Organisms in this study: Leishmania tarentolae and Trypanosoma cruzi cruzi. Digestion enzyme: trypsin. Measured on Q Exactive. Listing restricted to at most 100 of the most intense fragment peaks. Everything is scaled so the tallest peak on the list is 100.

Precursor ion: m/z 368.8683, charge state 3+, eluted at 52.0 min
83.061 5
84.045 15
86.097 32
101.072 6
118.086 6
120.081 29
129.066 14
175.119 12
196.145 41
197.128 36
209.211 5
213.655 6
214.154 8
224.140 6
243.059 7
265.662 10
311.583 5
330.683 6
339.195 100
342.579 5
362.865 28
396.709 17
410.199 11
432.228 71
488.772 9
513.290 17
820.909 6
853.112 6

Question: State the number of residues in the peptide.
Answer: The peptide is 10 residues long.

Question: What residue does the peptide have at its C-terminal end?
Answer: R (arginine).

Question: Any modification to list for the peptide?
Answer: None to report.

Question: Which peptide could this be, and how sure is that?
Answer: QIADFGARAR
How sure: 99%

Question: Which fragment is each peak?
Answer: imm(Q-NH3) (84.045), imm(L/I) (86.097), a1 (101.072), imm(F) (120.081), int. GA (129.066), y1 (175.119), a2 (214.154), b2-H2O (224.140), y5++ (265.662), y6-NH3++ (330.683), y6++ (339.195), precursor-H2O+++ (362.865), y7++ (396.709), b4-H2O (410.199), y8++ (432.228), y9++ (488.772), y5-NH3 (513.290)

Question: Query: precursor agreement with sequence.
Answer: The calculated m/z is 368.8685, so the error is -0.5 ppm.